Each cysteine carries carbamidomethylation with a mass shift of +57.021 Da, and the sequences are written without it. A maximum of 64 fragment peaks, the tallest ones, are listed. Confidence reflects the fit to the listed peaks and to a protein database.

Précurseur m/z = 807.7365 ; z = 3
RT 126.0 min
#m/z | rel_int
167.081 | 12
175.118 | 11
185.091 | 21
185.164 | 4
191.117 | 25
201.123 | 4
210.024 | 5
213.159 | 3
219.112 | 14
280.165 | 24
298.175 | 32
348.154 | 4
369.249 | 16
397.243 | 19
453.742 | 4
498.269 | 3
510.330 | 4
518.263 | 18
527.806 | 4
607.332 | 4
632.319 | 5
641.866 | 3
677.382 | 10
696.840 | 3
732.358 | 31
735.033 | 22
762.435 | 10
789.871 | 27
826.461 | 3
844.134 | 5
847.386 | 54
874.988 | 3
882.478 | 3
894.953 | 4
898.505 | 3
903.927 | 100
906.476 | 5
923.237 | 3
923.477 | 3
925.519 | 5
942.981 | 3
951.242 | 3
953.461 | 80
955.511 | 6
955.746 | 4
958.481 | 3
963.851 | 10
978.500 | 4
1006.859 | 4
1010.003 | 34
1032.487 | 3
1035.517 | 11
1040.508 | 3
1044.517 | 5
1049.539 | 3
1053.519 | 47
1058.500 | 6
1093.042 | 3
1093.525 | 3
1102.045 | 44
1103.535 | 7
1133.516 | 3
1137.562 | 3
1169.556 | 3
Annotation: 903.927 y15^2; 953.461 y16^2; 847.386 y14^2; 1053.519 y18^2; 1102.045 y19^2; 1010.003 y17^2; 298.175 internal-PSL; 732.358 y12^2; 789.871 y13^2; 191.117 a2; 280.165 internal-PSL-18; 735.033 y19^3; 185.091 internal-PS; 397.243 internal-PSLV; 518.263 y8^2; 219.112 b2; 167.081 internal-PS-18; 1035.517 y8; 175.118 y1; 632.319 y10^2; 906.476 y7; 1044.517 y18-18^2; 510.330 internal-PSLVI; 453.742 y7^2; 201.123 internal-SL; 185.164 internal-LV-28; 607.332 y4; 696.840 y11^2; 1133.516 y9-17; 1093.525 y19-17^2; 213.159 internal-LV; 1137.562 y20^2; 498.269 b5-18; 1093.042 y19-18^2; 958.481 b9
Best candidate: FAPSLVIDDAEIDEGLERFER (prob. 99%)
Modifications: none | Formula: C107H165N27O37 | Theoretical neutral mass: 2420.1860 Da | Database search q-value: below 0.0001 | Protein match: Succinylornithine transaminase/acetylornithine aminotransferase (aruC, O30508) | Species: Pseudomonas aeruginosa

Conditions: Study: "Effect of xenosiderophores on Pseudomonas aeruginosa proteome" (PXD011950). Biological source: Pseudomonas aeruginosa PAO1. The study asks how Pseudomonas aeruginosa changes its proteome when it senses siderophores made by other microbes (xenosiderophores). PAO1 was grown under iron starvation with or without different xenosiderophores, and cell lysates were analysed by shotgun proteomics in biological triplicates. Experimental condition: strain: PAO1; material: cell lysate; medium: iron-starvation medium. The proteins had been digested by trypsin. Measurements were performed with Q Exactive as the instrument.